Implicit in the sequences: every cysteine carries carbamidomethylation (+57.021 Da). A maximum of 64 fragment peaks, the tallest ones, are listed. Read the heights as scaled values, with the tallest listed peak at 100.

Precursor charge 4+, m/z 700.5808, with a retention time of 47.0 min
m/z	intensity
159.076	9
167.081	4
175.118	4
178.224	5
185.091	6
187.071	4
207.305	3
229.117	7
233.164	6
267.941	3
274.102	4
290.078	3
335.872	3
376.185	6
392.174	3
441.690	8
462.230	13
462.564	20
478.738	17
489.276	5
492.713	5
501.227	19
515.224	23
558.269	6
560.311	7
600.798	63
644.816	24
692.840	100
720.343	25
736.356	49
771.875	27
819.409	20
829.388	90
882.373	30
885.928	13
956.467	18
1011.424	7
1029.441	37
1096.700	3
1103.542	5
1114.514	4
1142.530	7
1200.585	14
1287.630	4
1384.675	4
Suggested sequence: ASPHSLCEFIDASPSPFHVCATAAAR
Confidence: 99%
PTMs: only the fixed ones; Calculated monoisotopic mass: 2798.2905 Da; Precursor error: +1.3 ppm; Intensity explained: 89%; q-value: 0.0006; Protein match: Probable M18 family aminopeptidase 2 (apeB, I7FLC6); Protein's organism: Mycolicibacterium smegmatis; Neutral mass: 2798.294 Da; Peptide ends: one end was not made by the enzyme
Fragment annotation: y1 (175.118), y5 (489.276), y6 (560.311), y7 (720.343), y8 (819.409), y9 (956.467), y9++ (478.738), y10 (1103.542), y11 (1200.585), y11++ (600.798), y12 (1287.630), y13 (1384.675), y13++ (692.840), y13+++ (462.230), y14++ (736.356), y15++ (771.875), y16++ (829.388), y17++ (885.928), b2 (159.076), b8 (882.373), b8++ (441.690), b9 (1029.441), b9++ (515.224), b10 (1142.530), b9-H2O (1011.424), internal SP-H2O (167.081), internal SP (185.091), internal DA (187.071), internal ID (229.117), internal DAS (274.102), internal CE (290.078), internal FID (376.185), y13+++ iso1 (462.564)

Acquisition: Source organism: Mycolicibacterium smegmatis. Recorded for this sample: material: cells; genotype: ApeB-FLAG; treatment: anhydrotetracycline induction; dose: 10 ng/mL anhydrotetracycline; time: exponential phase (6 h); medium: Middlebrook 7H9 with 0.2% glycerol and 0.05% Tween 80; extract: anti-FLAG immunoprecipitation eluate. The digesting enzyme was trypsin. Fragmentation by HCD; spectra measured on Orbitrap Fusion Lumos.